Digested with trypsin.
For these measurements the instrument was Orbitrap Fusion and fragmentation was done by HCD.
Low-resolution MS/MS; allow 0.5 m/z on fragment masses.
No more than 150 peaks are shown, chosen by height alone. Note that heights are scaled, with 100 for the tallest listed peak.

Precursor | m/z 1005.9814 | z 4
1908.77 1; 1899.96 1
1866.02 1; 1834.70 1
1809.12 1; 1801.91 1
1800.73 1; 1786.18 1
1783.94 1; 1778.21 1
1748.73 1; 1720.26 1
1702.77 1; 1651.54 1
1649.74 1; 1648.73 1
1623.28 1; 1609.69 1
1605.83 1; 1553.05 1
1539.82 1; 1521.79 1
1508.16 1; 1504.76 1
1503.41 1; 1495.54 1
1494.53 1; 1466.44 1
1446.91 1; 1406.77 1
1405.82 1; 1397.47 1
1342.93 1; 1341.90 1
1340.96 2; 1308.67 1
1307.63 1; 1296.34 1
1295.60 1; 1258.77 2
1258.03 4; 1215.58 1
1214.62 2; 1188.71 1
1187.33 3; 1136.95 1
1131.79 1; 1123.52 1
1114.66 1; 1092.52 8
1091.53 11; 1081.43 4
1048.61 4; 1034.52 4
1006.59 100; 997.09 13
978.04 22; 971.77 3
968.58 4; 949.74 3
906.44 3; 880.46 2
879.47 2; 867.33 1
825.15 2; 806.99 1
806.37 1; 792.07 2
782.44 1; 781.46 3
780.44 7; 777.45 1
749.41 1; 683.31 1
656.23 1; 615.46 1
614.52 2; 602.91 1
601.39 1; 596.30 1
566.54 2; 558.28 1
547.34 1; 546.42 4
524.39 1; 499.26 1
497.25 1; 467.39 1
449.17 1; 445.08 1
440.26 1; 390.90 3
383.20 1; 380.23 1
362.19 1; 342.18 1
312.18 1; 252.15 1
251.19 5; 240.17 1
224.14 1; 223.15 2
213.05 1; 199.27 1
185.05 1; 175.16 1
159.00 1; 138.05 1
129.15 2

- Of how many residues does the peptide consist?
  Its length is 35 residues.

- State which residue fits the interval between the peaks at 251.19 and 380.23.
  The distance between the peaks is 129.04, which fits the residue mass of glutamate (E), 129.04.

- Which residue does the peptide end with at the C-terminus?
  Arginine, i.e. R.

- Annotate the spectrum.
  y1+ +R at 175.16, y6+ at 683.31, y6++ at 342.18, y7+ +P at 780.44, y7++ at 390.90, y8+ +V at 879.47, y8++ at 440.26, y10+ +PD at 1091.53, y10++ at 546.42, y11++ +I at 602.91, y15++ at 825.15, y25++ at 1397.47, y27++ +PP at 1494.53, y32+++ at 1214.62, y33+++ +E at 1258.03, b2+ +HL at 251.19, b3+ +E at 380.23, b6+ +SFY at 777.45, b7+ +E at 906.44, b8+ +K at 1034.52, b9++ +P at 566.54, b16+ at 1899.96, b19++ +DET at 1123.52, b20++ +K at 1187.33, b27+++ at 1048.61, b28+++ +V at 1081.43, b3-H2O+ at 362.19, b5-H2O+ at 596.30, b11-NH3+ at 1308.67, a2+ at 223.15, y7+ isotope at 781.46, y10+ isotope at 1092.52

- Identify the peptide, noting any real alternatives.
  HLESFYEKPPPGFIKEDETKPEDCIPDVPGNEHAR
Posterior probability: 0.98
Competing matches: n/a

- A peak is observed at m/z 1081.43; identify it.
  m/z 1081.43 is due to b28+++, that is, the first 28 residues (HLESFYEKPPPGFIKEDETKPEDCIPDV), charge 3+.

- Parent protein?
  Retinitis pigmentosa 9 protein homolog (rp9, P97762), residues 39 to 73.

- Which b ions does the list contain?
  b2, b3, b6, b7, b8, b9, b16, b19, b20, b27 and b28.

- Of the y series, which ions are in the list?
  y1, y6, y7, y8, y10, y11, y15, y25, y27, y32 and y33.